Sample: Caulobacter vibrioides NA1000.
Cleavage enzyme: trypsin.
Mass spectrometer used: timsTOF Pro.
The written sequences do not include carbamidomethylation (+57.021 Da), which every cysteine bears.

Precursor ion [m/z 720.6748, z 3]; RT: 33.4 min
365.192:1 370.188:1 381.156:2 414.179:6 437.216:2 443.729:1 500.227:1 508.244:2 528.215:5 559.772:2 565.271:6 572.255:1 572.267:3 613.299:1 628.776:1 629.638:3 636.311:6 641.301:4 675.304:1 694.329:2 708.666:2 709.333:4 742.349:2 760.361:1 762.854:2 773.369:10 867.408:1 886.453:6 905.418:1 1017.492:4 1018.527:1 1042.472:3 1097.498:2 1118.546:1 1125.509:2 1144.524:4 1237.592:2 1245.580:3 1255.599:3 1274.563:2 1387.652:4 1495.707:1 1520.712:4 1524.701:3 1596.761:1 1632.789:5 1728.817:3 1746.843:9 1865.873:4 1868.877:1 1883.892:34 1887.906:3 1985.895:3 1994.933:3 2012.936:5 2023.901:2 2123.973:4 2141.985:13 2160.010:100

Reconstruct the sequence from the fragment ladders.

Precursor neutral mass is 2159.003 Da (m/z 720.6748, charge state 3+).

Reading from the C-terminal end, the y series starts at water plus a proton (19.018):
y(n) 437.216: +418.198 = an open gap
y(n) 565.271: +128.055 = Q
y(n) 636.311: +71.040 = A
y(n) 773.369: +137.058 = H
y(n) 886.453: +113.084 = L/I
y(n) 1017.492: +131.039 = M
y(n) 1118.546: +101.054 = T
y(n) 1255.599: +137.053 = H
y(n) 1632.789: +377.190 = an open gap
y(n) 1746.843: +114.054 = N
y(n) 1883.892: +137.049 = H
y(n) 2012.936: +129.044 = E
Last y ion to whole peptide (MH+): 147.07 = F

The b series goes from the N-terminus, and its starting value is a proton (1.007):
b(n) 414.179: +413.172 = an open gap
b(n) 528.215: +114.036 = N
b(n) 641.301: +113.086 = L/I
b(n) 742.349: +101.048 = T
b(n) 905.418: +163.069 = Y
b(n) 1042.472: +137.054 = H
b(n) 1274.563: +232.091 = perhaps M + T (order unknown)
b(n) 1387.652: +113.089 = L/I
b(n) 1524.701: +137.049 = H
b(n) 1985.895: +461.194 = an open gap
From the last b ion to the whole peptide (MH+, less water): 156.10 = R

The complement of y 437.216 lies 262.09 from b 1985.895: perhaps D + F, or M + M (order unknown)

These singly charged ions give only part of the sequence: FEHNLTYHTMLHAQ[262.09 Da]R. Leu and Ile weigh the same, so both are written L.

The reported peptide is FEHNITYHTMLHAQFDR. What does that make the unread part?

FD accounts for the 262.09 gap (calc. 262.095).
Peptide mass: 2159.001 Da (calculated).

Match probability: 0.99
Identified fragments: 2160.01 parent; 1883.89 y15; 773.37 y6; 1746.84 y14; 636.31 y5; 565.27 y4; 886.45 y7; 414.18 b3; 2012.94 y16; 1632.79 y13; 528.22 b4; 1017.49 y8; 641.30 b5; 1387.65 b11; 1865.87 y15-H2O; 1994.93 y16-H2O; 1255.60 y10; 1042.47 b8; 1728.82 y14-H2O; 1524.70 b12; 572.27 b9++; 1985.90 b16; 742.35 b6; 1274.56 b10; 559.77 y9++; 1237.59 y10-H2O; 1125.51 b9-H2O; 694.33 b11++; 437.22 y3; 762.85 b12++; 500.23 a4; 365.19 int. HNI; 1118.55 y9; 443.73 y7++; 905.42 b7; 760.36 y12++; 628.78 b10-H2O++